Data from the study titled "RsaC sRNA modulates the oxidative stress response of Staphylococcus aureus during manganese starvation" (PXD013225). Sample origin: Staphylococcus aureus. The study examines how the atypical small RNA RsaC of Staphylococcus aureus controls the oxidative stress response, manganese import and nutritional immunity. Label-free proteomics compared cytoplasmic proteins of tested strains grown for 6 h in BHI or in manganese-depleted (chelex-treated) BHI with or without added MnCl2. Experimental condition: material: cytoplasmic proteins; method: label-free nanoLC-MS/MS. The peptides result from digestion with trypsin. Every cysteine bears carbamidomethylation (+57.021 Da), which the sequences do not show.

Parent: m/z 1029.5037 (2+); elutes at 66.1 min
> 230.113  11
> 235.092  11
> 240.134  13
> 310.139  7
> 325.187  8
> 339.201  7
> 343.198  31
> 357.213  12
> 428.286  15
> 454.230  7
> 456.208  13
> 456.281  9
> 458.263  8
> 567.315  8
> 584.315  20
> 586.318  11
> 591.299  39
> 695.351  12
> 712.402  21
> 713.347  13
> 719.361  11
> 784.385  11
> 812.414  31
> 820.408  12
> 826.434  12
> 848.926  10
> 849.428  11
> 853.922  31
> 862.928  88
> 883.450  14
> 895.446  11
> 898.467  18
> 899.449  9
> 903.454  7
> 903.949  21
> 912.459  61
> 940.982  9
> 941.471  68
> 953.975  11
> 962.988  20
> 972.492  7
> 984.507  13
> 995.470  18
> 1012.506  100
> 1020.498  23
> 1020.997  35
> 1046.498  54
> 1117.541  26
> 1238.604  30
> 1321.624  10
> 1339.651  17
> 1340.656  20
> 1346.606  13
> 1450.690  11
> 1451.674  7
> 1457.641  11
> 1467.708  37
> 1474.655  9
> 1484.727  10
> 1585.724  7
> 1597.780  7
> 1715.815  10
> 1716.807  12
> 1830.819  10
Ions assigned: 235.09 [y2 +TD], 591.30 [y5 +KEV], 719.36 [y6 +Q], 820.41 [y7 +T], 1046.50 [y9 +PE], 1117.54 [y10 +A], 1346.61 [y12 +ND], 1474.66 [y13 +Q], 1715.82 [y15 +LQ], 1830.82 [y16 +D], 343.20 [b3 +KVD], 456.28 [b4 +L], 712.40 [b6 +QQ], 826.43 [b7 +N], 941.47 [b8 +D], 1012.51 [b9 +A], 1238.60 [b11 +PE], 1339.65 [b12 +T], 1467.71 [b13 +Q], 862.93 [b15^2 +KE], 912.46 [b16^2 +V], 962.99 [b17^2 +T], 1457.64 [y13-17], 325.19 [b3-18], 567.32 [b5-17], 995.47 [b9-17], 1321.62 [b12-18], 1450.69 [b13-17], 853.92 [b15-18^2], 903.45 [b16-18^2], 903.95 [b16-17^2], 953.98 [b17-18^2], 428.29 [a4], 984.51 [a9], 1020.50 [precursor-18^2], 1021.00 [precursor-17^2], 230.11 [int. TQ], 339.20 [int. KEV-18], 357.21 [int. KEV], 456.21 [int. PETQ], 458.26 [int. KEVT], 713.35 [int. PETQKE], 1340.66 [b12 M+1], 1716.81 [y15 M+1]
Leading candidate: KVDLQQNDAPETQKEVTD (99%)
Elemental formula: C85H140N24O35; Calculated monoisotopic mass: 2056.9913 Da; Precursor error: +0.8 ppm; Matched intensity: 81%; Species: Staphylococcus aureus; Observed mass: 2056.993 Da; Order not shown by the fragments: K1-V2, P10-E11, K14-E15